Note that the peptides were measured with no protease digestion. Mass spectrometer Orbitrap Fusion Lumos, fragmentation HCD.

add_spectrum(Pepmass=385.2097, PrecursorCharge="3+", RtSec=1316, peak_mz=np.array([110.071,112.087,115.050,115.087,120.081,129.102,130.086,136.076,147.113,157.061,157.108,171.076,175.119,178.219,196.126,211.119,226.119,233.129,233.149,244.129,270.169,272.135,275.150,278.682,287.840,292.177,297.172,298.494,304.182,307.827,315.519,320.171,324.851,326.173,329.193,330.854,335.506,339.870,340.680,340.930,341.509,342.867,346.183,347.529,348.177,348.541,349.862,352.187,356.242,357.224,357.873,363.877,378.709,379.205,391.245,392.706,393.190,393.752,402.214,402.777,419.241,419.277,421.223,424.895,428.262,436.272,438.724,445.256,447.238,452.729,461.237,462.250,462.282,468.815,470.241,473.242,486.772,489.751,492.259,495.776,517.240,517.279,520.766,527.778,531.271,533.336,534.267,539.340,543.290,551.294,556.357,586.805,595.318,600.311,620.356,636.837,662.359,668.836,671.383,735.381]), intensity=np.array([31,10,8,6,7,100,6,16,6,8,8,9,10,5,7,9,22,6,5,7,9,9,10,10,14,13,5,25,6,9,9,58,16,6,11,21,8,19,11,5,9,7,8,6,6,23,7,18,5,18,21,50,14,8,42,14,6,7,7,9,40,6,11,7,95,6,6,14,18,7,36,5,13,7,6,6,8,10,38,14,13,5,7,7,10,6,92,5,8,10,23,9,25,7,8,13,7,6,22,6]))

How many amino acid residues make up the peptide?
Number of residues: 9.

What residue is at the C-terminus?
Valine (V)

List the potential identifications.
RYVDKARM[Oxidation]V (prob. 99%)

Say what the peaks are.
y3	421.22
y4	492.26
y5	620.36
y6	735.38
b2	320.17
b3	419.24
b4	534.27
b5	662.36
b7^2	445.26
y3-CH4SO	357.22
y4-CH4SO	428.26
y5-CH4SO	556.36
y6-CH4SO	671.38
b3-NH3	402.21
b4-NH3	517.24
a2	292.18
a3	391.25
prec-CH4SO^3	363.88
prec-H2O^3	379.21
int(KAR)	356.24
R-NH3 immonium	112.09
Y immonium	136.08

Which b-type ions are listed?
b2, b3, b4, b5 and b7.

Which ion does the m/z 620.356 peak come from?
m/z 620.356 is identified as y5, representing the last 5 residues (KARMV), charge 1+.

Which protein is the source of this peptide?
Protein Hook homolog 2 (HOOK2, Q96ED9), residues 602 to 610.

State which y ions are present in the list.
y3, y4, y5 and y6.